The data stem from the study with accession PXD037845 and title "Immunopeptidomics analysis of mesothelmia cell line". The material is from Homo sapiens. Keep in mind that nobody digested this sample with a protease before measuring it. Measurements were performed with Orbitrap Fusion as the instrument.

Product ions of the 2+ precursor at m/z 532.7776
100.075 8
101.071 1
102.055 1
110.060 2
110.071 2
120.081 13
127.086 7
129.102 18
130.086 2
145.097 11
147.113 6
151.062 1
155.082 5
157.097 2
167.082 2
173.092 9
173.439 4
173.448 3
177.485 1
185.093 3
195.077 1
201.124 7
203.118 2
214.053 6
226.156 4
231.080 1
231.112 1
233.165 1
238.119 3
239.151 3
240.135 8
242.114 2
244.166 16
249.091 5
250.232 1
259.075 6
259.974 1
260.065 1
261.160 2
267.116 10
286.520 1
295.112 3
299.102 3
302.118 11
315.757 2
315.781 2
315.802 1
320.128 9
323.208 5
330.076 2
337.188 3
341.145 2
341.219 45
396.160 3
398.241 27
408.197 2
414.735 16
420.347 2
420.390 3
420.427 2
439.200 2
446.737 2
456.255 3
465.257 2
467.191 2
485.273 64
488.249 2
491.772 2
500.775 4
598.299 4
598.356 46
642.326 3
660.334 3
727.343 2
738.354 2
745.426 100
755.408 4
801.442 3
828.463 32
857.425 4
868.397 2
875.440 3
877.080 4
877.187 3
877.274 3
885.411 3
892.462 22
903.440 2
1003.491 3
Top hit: ATM[Oxidation]FISGPPK
Probability: 99%
Elemental formula: C48H77N11O14S
Intensity explained: 78%
Bond coverage: 8 of 9
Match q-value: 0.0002
Protein: GREB1-like protein (GREB1L, Q9C091)
Precursor neutral mass: 1063.541 Da
What each peak is: y7 745.426, y5 485.273, y6 598.356, y3 341.219, y8-CH4SO 828.463, y4 398.241, y8 892.462, y1-H2O 129.102, y2 244.166, y8-CH4SO++ 414.735, imm F 120.081, a2 145.097, b3-H2O 302.118, internal M[Oxidation]F-CO 267.116, b3 320.128, b2 173.092, internal IS 201.124, y1 147.113, y3-H2O 323.208, b2-H2O 155.082, internal TM[Oxidation] 249.091, y2-H2O 226.156, parent-CH4SO++ 500.775, y8-NH3 875.440, internal TM[Oxidation]F 396.160, b7-CH4SO 660.334, internal M[Oxidation]F 295.112, internal M[Oxidation]FI 408.197, internal SGP 242.114, y9-H2O++ 488.249, internal FI 261.160, y1-NH3 130.086, y8++ 446.737, internal TM[Oxidation]-H2O 231.080, internal FI-CO 233.165